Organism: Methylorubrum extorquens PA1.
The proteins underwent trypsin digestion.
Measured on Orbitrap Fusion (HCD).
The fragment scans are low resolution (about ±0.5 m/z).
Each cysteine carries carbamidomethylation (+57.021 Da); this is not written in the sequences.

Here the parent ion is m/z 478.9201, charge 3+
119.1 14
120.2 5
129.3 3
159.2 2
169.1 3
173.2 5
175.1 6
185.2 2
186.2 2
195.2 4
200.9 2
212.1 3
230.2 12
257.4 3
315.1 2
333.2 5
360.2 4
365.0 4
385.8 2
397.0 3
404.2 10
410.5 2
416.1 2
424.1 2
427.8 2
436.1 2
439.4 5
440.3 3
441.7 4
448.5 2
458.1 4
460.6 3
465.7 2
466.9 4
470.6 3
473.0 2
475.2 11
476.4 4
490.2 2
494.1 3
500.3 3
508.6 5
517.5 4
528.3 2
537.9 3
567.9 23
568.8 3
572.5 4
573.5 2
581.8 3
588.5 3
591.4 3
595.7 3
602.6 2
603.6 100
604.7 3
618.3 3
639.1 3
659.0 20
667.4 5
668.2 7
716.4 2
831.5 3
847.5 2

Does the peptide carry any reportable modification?
No modification to report.

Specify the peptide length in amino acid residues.
13 residues long.

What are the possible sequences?
TQAFRDQLAAGTR
Assignment confidence: 99%
Also possible: none

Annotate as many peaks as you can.
175.1 [y1] | 212.1 [b2-H2O] | 230.2 [b2] | 333.2 [y3] | 360.2 [b6^2] | 404.2 [y4] | 475.2 [y5] | 476.4 [y5 isotope] | 567.9 [y10^2] | 603.6 [y11^2] | 667.4 [y12^2] | 716.4 [y7] | 831.5 [y8]

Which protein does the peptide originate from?
Protein translocase subunit SecA (secA, A0AAX3WM38), residues 47 to 59 (other genes whose proteins hold it: 1).

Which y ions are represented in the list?
y1, y3, y4, y5, y7, y8, y10, y11 and y12.